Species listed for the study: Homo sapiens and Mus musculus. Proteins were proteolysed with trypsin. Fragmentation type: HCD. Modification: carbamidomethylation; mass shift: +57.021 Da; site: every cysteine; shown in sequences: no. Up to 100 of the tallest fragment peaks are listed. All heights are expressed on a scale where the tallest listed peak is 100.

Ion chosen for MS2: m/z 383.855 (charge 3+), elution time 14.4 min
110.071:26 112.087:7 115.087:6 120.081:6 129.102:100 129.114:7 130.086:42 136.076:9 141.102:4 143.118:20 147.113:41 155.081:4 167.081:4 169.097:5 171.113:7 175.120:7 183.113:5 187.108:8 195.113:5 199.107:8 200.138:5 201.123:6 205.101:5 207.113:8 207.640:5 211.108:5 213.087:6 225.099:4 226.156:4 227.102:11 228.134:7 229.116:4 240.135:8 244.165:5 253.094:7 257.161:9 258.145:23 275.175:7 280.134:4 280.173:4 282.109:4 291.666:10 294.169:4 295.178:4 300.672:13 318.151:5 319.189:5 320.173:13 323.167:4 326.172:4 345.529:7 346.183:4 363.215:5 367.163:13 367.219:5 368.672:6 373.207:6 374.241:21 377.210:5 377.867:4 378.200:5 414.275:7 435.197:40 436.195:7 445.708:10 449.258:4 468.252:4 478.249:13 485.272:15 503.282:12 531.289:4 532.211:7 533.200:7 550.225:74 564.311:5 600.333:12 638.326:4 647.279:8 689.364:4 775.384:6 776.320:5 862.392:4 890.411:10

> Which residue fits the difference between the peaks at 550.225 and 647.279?
A gap of 97.054 fits proline (P), residue mass 97.053.

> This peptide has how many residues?
9 amino acid residues.

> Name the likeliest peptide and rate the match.
RYDDPEVQK [near certain]

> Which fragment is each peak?
y1 147.113, y2 275.175, y3 374.241, y4 503.282, y5 600.333, y5 2+ 300.672, b2 320.173, b3 435.197, b4 550.225, b5 647.279, b6 776.320, y1-H2O 129.102, y1-NH3 130.086, y2-H2O 257.161, y2-NH3 258.145, y4-H2O 485.272, y5-H2O 2+ 291.666, b4-H2O 532.211, b4-NH3 533.200, a1 129.114, internal PE-CO 199.107, internal VQ-CO 200.138, internal DP 213.087, internal PE 227.102, internal VQ 228.134, internal PEV 326.172, Imm-R-NH3 112.087, Imm-Y 136.076

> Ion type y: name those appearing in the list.
y1, y2, y3, y4 and y5.